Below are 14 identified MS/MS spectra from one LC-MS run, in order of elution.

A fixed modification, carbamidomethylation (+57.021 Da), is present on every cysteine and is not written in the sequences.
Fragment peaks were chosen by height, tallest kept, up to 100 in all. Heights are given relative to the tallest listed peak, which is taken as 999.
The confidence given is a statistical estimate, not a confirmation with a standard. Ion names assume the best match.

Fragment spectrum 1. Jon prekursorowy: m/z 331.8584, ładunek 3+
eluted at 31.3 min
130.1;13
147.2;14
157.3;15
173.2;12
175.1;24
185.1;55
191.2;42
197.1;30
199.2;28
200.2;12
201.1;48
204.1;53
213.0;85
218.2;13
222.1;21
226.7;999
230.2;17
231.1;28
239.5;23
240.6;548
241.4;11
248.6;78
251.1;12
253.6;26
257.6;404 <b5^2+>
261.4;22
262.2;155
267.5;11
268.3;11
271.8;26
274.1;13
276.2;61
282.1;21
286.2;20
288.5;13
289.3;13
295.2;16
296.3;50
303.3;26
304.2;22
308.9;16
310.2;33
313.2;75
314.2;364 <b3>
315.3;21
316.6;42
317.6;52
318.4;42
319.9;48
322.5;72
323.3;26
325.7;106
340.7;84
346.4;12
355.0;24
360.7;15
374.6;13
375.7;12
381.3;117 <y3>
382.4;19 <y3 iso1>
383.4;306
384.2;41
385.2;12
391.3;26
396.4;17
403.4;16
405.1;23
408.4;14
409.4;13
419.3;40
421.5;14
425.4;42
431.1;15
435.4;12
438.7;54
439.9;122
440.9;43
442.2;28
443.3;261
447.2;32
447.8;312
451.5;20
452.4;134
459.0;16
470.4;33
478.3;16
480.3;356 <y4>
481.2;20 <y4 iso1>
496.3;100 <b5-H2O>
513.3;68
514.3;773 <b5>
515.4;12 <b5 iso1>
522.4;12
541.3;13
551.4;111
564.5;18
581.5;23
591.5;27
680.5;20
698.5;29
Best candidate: SIISIVYQA (confidence 95%)
Modifications: none; Formula: C46H76N10O14; Species: Staphylococcus aureus; Neutral mass: 992.553 Da; Order not shown by the fragments: S1-I3, S4-I5, Y7-A9

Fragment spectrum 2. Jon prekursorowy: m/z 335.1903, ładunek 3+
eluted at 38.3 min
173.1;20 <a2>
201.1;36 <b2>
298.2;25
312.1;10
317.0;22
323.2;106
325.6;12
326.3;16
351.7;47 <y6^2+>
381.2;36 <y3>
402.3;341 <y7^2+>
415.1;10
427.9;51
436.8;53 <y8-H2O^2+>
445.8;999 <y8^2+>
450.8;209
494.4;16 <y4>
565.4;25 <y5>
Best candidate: LSTHAISFK (confidence 99%)
Modifications: none; Formula: C46H74N12O13; Species: Staphylococcus aureus; Neutral mass: 1002.549 Da; Order not shown by the fragments: S7-K9

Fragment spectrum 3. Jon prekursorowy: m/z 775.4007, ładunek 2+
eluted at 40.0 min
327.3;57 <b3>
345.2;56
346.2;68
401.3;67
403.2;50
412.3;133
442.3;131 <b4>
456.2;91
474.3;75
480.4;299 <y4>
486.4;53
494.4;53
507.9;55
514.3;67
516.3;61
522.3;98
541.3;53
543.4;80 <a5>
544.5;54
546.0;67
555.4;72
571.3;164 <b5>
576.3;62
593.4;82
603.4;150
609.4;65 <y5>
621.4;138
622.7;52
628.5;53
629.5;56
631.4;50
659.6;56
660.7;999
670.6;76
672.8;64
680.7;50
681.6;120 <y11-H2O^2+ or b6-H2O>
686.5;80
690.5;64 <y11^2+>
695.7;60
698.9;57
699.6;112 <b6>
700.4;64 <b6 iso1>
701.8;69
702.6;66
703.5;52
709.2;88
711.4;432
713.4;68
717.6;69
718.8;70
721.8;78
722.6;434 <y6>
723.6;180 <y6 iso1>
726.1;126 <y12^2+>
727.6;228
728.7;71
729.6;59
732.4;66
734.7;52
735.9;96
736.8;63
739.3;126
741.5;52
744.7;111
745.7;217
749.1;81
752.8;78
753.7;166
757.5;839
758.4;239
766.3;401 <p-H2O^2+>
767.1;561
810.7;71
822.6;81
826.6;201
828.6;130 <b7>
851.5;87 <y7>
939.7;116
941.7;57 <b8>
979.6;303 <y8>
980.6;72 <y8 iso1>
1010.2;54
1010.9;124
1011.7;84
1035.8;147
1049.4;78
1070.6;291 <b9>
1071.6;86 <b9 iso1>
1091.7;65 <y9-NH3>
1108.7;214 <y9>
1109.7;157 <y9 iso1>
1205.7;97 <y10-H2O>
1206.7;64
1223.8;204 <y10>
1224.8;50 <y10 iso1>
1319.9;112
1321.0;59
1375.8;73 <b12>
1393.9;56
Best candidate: VARDEKELETGFR (confidence 99%)
Modifications: none; Formula: C66H108N20O23; Neutral mass: 1548.787 Da; Order not shown by the fragments: T10-F12

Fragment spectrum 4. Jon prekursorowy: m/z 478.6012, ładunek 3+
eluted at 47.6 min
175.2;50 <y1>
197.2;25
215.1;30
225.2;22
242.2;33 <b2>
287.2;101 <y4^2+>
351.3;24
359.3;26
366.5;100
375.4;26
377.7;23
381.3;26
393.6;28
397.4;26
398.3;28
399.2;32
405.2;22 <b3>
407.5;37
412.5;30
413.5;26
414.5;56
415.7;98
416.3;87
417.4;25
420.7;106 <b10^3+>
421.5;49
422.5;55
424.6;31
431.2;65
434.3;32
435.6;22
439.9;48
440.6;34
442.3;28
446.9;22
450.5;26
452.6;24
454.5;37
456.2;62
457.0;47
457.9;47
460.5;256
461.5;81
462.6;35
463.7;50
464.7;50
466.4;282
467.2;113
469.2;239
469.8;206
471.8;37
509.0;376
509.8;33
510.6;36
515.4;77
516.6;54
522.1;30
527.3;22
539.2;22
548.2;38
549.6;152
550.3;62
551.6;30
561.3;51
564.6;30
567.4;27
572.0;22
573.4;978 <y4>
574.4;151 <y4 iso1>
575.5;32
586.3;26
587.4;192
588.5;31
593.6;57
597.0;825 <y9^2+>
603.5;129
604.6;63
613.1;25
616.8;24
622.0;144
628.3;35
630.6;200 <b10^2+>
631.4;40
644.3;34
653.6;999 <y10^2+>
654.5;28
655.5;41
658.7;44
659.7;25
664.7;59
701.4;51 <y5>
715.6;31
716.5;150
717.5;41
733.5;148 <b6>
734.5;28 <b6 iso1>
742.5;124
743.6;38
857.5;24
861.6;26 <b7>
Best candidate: KIYTNLKPWDR (confidence 99%)
Modifications: none; Formula: C67H104N18O17; Species: Staphylococcus aureus; Neutral mass: 1432.782 Da; Order not shown by the fragments: T4-L6, P8-D10

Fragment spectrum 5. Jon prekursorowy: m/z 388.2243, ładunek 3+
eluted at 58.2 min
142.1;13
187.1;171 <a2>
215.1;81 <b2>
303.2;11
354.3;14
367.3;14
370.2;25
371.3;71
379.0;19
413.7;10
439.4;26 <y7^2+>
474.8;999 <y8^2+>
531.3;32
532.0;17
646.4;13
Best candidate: TIAQAFLDKR (confidence 90%)
Modifications: none; Formula: C52H87N15O15; Species: Staphylococcus aureus; Neutral mass: 1161.651 Da; Order not shown by the fragments: T1-I2, Q4-R10

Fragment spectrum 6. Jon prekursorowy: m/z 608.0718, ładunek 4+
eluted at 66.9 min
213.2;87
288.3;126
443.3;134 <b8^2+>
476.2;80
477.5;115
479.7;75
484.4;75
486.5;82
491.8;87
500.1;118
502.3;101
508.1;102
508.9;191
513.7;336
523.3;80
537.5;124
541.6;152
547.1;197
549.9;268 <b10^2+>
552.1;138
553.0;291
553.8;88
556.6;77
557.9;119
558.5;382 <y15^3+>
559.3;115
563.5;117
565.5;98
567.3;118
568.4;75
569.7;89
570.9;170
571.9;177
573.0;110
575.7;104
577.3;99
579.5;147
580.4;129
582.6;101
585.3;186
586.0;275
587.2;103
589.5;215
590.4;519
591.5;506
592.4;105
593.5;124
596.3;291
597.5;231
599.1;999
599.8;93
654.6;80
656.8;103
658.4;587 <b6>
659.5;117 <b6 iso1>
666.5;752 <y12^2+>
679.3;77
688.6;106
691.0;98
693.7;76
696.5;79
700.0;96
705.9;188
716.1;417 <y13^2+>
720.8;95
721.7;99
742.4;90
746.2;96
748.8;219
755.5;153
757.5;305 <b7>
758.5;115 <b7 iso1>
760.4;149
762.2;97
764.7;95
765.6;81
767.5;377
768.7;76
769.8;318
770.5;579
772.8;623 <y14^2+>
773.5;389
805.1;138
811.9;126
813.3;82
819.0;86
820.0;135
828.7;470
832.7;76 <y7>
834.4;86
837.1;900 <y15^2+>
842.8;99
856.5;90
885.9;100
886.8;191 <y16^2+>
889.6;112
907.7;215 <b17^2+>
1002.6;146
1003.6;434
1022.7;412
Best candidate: DAKFPVVQNVNAQGETDKEVIK (confidence 99%)
Modifications: none; Formula: C106H173N29O36; Neutral mass: 2428.258 Da; Order not shown by the fragments: D1-V6, N11-E15, T16-D17, K18-K22

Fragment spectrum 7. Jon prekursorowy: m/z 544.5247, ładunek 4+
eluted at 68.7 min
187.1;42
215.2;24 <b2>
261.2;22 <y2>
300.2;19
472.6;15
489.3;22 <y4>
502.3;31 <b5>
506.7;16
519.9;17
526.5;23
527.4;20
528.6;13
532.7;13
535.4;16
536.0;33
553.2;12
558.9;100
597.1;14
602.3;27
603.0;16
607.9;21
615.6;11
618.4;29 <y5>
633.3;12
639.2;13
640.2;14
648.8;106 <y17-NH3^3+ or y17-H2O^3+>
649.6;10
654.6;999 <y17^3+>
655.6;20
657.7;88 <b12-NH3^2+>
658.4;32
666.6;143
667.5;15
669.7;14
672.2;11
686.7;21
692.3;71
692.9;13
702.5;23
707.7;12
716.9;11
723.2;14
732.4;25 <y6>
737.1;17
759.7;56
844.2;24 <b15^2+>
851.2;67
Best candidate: TLGDDIKEKDSQLNEIDNK (confidence 99%)
Modifications: none; Formula: C90H151N25O37; Species: Staphylococcus aureus; Neutral mass: 2174.070 Da; Order not shown by the fragments: T1-L2, G3-D5, I6-L13, I16-D17, N18-K19

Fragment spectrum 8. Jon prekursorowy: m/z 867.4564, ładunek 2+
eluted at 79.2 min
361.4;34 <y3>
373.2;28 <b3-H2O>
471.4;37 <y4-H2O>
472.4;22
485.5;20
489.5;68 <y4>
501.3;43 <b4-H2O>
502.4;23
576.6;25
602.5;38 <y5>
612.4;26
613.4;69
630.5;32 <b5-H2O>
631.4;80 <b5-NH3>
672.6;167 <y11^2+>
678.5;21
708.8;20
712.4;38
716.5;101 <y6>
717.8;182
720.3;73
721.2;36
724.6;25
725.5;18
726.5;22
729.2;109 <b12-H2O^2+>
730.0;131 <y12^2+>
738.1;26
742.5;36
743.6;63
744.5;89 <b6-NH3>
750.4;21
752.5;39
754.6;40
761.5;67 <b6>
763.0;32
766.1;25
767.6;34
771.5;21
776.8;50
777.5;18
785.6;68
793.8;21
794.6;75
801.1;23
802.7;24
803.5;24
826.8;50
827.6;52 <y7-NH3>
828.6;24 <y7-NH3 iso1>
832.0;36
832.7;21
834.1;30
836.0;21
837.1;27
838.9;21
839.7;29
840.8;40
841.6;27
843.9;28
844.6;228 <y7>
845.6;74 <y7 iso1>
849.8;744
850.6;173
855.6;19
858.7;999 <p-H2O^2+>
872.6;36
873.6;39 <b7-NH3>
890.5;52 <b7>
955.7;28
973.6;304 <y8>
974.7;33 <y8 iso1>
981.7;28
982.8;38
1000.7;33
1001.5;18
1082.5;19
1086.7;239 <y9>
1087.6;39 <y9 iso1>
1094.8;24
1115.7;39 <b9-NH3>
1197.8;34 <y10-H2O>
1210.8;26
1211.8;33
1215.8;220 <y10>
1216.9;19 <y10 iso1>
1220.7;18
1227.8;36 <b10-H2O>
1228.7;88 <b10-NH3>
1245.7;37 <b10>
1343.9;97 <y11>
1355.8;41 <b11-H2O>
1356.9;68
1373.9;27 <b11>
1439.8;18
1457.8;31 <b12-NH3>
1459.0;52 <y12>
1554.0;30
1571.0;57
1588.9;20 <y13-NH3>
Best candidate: QFDKEIEQNIQTLK (confidence 99%)
Modifications: none; Formula: C76H124N20O26; Species: Staphylococcus aureus; Neutral mass: 1732.898 Da; Order not shown by the fragments: Q1-F2, T12-K14

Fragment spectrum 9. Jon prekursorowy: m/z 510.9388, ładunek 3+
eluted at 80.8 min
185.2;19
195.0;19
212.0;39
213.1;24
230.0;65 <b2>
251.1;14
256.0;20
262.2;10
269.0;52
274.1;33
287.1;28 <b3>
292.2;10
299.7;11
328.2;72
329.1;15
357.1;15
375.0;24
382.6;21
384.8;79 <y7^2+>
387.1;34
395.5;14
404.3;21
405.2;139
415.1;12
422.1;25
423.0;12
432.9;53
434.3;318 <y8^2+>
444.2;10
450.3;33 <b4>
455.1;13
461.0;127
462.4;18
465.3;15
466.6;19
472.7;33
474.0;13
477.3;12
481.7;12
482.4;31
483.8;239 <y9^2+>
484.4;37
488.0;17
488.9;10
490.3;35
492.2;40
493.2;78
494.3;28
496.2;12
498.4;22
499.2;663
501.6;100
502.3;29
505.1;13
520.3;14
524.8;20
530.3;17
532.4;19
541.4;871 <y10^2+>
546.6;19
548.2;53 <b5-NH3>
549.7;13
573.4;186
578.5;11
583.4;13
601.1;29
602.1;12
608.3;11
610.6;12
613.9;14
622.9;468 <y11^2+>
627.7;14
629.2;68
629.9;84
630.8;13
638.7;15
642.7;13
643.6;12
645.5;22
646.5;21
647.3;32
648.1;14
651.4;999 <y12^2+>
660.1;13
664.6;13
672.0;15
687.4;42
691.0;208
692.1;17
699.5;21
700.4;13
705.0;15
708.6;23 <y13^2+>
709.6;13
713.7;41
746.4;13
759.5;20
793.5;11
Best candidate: DNGYDVVIGIRPGR (confidence 90%); else DNGYDVVIGLRPGR (confidence 5%)
Modifications: none; Formula: C66H107N21O21; Species: Staphylococcus aureus; Neutral mass: 1529.795 Da; Order not shown by the fragments: I8-R14

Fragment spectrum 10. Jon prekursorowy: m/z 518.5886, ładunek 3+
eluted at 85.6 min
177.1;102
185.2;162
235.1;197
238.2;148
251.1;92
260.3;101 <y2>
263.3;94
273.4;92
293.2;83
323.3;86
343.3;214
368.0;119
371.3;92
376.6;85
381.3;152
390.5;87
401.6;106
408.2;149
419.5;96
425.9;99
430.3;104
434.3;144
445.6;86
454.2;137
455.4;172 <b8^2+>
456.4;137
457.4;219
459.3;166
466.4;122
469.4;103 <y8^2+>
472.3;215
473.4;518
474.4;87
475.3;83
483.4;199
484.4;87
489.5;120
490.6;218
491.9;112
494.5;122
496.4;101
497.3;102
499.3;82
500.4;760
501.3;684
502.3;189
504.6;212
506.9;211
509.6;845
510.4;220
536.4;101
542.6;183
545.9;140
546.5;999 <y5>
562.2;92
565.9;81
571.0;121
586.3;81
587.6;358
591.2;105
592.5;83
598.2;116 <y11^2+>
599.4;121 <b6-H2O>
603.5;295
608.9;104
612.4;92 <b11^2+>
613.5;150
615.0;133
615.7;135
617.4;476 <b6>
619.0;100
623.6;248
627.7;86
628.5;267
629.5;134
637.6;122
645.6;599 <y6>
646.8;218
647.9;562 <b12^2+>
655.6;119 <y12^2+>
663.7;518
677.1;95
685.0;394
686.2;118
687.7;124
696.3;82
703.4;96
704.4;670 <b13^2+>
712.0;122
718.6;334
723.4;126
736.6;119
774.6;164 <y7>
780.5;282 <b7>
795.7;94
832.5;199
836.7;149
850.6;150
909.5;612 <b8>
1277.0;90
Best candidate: IMDAADYEVSQAIK (confidence 99%)
Modifications: none; Formula: C67H108N16O24S; Species: Staphylococcus aureus; Neutral mass: 1552.744 Da; Order not shown by the fragments: I1-M2, A4-D6, S10-Q11

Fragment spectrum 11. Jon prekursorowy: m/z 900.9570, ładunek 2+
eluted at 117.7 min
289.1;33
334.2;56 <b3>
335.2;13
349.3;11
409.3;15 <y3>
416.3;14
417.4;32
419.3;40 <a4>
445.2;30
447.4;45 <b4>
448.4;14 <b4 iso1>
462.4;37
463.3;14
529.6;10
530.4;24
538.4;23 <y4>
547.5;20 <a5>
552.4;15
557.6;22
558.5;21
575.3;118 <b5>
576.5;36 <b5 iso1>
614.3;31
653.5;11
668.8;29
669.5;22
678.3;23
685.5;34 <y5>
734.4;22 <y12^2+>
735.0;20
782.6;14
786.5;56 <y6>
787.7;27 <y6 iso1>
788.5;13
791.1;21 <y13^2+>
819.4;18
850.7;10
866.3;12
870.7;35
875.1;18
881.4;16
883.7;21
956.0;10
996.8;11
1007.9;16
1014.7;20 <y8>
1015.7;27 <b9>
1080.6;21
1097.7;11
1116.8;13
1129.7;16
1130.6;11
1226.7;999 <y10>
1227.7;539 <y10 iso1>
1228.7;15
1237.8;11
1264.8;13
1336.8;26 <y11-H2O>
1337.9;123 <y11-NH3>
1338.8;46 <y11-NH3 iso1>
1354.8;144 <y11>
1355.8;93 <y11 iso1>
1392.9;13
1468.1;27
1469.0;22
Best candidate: YGIIQPDDITFEYVK (confidence 99%)
Modifications: none; Formula: C85H125N17O26; Species: Staphylococcus aureus; Neutral mass: 1799.899 Da; Order not shown by the fragments: Y1-G2, P6-D7, D8-I9, Y13-K15

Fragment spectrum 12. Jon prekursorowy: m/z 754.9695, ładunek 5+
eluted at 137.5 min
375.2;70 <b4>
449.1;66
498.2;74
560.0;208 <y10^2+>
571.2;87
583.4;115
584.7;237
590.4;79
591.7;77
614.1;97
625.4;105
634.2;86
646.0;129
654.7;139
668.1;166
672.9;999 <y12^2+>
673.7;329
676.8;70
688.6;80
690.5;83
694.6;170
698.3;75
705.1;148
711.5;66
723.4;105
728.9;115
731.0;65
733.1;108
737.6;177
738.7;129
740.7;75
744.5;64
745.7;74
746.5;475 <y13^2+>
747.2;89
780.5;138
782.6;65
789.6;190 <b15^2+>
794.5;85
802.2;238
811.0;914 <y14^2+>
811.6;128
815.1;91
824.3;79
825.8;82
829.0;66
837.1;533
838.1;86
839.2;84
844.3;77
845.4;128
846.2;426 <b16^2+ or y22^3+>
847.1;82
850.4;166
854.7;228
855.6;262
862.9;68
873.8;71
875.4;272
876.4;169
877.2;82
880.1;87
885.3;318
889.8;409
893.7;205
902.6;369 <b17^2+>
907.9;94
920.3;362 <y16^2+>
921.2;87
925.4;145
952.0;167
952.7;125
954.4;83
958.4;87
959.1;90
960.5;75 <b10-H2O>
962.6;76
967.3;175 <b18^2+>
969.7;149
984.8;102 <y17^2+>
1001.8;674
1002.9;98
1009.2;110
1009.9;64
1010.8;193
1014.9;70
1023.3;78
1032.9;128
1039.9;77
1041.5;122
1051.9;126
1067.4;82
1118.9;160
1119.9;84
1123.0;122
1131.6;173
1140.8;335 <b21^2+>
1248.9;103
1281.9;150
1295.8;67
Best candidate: DTGTGDTLCGEKNDIILESMEFPEPVIHLSVEPK (confidence 90%)
Modifications: only the fixed ones; Formula: C163H260N40O58S2; Species: Staphylococcus aureus; Neutral mass: 3769.811 Da; Order not shown by the fragments: D1-T4, G5-I15, S19-M20, P23-E24, P25-K34

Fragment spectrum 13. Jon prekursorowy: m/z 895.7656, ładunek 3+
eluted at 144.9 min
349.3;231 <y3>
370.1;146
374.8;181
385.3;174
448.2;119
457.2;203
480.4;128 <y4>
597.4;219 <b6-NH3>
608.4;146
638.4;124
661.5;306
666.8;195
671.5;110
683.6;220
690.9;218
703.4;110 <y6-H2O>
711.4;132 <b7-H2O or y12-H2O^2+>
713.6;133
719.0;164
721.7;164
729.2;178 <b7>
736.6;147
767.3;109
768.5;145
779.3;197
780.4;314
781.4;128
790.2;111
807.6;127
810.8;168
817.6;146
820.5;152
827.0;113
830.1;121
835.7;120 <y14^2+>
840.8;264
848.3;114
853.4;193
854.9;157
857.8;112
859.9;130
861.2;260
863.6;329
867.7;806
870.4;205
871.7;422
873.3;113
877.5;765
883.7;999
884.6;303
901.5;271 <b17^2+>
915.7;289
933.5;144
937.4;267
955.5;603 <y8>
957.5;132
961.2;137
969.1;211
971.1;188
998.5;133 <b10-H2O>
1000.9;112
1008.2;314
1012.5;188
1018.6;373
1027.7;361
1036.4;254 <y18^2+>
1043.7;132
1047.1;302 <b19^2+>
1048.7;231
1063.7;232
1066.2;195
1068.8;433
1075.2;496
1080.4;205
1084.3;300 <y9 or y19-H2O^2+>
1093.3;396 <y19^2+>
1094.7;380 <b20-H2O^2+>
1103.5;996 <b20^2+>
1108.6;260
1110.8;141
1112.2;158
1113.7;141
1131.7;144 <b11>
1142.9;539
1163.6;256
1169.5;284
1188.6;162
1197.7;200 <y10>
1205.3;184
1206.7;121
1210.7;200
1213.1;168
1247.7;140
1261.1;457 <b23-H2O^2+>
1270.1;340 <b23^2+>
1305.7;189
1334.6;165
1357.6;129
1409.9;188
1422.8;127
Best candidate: ESNGLIDSVTDDEILEAYQLMTTK (confidence 99%)
Modifications: none; Formula: C114H185N27O45S; Species: Staphylococcus aureus; Neutral mass: 2684.275 Da; Order not shown by the fragments: E1-L5, S8-T10, D12-I14, L15-E16, Y18-Q19

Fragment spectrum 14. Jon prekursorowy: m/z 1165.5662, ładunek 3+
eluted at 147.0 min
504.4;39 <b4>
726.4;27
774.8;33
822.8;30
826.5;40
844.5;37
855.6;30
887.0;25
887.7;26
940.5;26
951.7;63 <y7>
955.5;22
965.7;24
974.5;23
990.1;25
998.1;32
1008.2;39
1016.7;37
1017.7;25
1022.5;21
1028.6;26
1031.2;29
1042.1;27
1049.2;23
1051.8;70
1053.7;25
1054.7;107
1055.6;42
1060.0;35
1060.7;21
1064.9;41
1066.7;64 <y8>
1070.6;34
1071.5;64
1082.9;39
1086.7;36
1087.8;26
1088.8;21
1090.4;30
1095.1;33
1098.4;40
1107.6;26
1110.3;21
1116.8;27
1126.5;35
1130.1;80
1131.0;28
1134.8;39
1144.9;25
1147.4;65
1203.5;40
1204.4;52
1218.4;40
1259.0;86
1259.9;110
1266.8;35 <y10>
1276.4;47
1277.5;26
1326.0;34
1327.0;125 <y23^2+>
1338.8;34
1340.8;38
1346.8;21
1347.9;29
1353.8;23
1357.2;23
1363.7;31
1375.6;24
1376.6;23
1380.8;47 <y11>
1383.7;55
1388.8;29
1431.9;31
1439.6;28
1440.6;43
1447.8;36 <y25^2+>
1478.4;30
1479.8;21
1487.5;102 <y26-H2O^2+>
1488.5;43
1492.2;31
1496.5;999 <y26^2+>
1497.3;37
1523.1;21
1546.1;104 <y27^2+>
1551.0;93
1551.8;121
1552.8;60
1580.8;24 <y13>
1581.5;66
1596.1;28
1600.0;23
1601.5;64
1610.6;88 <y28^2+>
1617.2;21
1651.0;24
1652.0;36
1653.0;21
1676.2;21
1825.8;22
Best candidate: FKEVPELTDEIANELDAEANTVDEYKENLR (confidence 99%)
Modifications: none; Formula: C151H236N38O57; Species: Staphylococcus aureus; Neutral mass: 3493.677 Da; Order not shown by the fragments: F1-K2, E6-L7, T8-A17, E18-A19, T21-V22, E24-R30

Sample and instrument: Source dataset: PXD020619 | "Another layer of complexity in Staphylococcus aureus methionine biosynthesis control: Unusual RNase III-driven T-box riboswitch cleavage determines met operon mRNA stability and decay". This one is from Staphylococcus aureus subsp. aureus str. Newman. Digest: trypsin. Precursors were fragmented using CID. Fragment m/z values are accurate only to about 0.5.